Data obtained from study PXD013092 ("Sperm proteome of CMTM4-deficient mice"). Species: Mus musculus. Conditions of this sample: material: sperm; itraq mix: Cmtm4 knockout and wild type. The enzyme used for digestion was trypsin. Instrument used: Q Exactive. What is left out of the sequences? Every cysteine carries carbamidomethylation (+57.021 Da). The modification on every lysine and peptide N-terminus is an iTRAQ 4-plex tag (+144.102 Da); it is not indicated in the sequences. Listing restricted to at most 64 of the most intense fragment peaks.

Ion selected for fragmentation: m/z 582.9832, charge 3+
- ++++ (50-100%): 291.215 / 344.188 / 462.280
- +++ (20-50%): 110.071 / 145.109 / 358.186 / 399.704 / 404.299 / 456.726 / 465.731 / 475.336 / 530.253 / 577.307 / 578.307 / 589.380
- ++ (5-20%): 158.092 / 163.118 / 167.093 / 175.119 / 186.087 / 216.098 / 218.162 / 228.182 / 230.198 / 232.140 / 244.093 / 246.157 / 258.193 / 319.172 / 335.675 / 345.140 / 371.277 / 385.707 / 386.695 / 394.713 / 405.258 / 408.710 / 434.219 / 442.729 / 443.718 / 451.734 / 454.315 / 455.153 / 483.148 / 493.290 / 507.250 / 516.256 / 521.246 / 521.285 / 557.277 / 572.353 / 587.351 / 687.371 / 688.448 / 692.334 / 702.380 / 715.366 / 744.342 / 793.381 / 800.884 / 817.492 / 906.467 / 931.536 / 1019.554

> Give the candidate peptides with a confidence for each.
TFQGHTNEVNAIK - high

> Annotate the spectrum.
110.071 [Imm-H]; 145.109 [intact tag]; 158.092 [int. QG-CO]; 186.087 [int. QG]; 216.098 [int. TN]; 218.162 [a1+]; 244.093 [int. NE]; 246.157 [b1+]; 291.215 [y1+]; 345.140 [int. TNE]; 358.186 [b5++]; 399.704 [b6-H2O++]; 404.299 [y2+]; 408.710 [b6++]; 456.726 [b7-H2O++]; 465.731 [b7++]; 475.336 [y3+]; 493.290 [a3+]; 521.246 [b8-H2O++]; 521.285 [b3+]; 530.253 [b8++]; 572.353 [y4-NH3+]; 577.307 [parent-NH3+++]; 578.307 [b4+]; 589.380 [y4+]; 687.371 [a5+]; 688.448 [y5+]; 715.366 [b5+]; 817.492 [y6+]; 931.536 [y7+]